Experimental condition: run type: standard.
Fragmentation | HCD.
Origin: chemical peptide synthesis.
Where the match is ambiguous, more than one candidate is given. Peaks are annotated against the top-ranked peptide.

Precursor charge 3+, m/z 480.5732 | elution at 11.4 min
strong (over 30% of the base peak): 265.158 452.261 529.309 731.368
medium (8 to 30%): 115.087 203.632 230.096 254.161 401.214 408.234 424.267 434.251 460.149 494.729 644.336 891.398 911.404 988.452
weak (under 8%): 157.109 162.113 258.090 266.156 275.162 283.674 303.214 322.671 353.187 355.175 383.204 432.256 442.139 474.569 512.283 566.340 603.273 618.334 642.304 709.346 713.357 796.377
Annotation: 529.309 -> y4, 452.261 -> b4, 265.158 -> y4^2, 731.368 -> y6, 494.729 -> y8^2, 911.404 -> b8, 254.161 -> b2, 434.251 -> b4-H2O, 424.267 -> a4, 891.398 -> y7, 460.149 -> internal PC(+57.02)SD, 644.336 -> y5, 988.452 -> y8, 230.096 -> internal PC(+57.02)-CO, 266.156 -> b5-H2O^2, 709.346 -> b6, 303.214 -> y2, 258.090 -> internal PC(+57.02), 432.256 -> y3, 355.175 -> b6^2, 642.304 -> y11^2, 713.357 -> y6-H2O, 474.569 -> parent-H2O^3, 512.283 -> y4-NH3, 275.162 -> b5^2, 383.204 -> internal PER, 796.377 -> b7, 322.671 -> y5^2
Peptide matches:
#1 RPPTPC(+57.02)SDPERK (very strong)
Formula: C59H98N20O20S | Precursor neutral mass: 1438.698 Da | Residues the ladder does not order: P3-T4, R11-K12